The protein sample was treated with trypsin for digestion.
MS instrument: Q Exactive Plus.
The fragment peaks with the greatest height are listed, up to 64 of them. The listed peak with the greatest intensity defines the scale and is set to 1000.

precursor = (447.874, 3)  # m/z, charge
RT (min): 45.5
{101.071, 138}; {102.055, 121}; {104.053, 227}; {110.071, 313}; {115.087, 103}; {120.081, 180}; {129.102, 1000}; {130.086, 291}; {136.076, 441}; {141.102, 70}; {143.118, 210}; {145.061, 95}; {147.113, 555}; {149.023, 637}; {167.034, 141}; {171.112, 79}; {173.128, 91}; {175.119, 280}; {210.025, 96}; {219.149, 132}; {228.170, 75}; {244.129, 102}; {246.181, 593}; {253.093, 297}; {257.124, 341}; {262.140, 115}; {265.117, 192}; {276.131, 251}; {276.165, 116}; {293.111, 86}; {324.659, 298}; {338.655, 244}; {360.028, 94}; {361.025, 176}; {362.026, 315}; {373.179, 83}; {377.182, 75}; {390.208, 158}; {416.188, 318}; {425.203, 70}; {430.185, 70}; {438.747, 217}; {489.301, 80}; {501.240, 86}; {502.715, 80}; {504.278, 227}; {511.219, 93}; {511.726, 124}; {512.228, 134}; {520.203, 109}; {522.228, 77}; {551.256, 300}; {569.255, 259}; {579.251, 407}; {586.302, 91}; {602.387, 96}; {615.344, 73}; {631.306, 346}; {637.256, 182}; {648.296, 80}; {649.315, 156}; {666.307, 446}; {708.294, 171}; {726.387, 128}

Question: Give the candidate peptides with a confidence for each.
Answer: GSDRYPPGSYDK (99%)

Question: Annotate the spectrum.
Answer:
m/z 129.102: y1-H2O+
m/z 130.086: y1-NH3+
m/z 136.076: imm Y
m/z 145.061: b2+
m/z 147.113: y1+
m/z 244.129: y2-H2O+
m/z 262.140: y2+
m/z 338.655: b6++
m/z 373.179: y7-H2O++
m/z 416.188: b4+
m/z 425.203: y3+
m/z 520.203: PGSYD internal
m/z 522.228: SDRY internal
m/z 551.256: a5+
m/z 569.255: y5+
m/z 579.251: b5+
m/z 648.296: y6-H2O+
m/z 666.307: y6+

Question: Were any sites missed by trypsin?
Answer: 1, after R4.

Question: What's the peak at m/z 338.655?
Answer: The peak at m/z 338.655 belongs to b6++, i.e. the first 6 residues (GSDRYP), charge 2+.

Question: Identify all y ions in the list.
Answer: y1, y2, y3, y5 and y6.

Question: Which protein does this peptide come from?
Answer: Glycine-rich RNA-binding protein RZ1C (RZ1C, Q8RWN5), residues 234 to 245 (other genes whose proteins hold it: 2).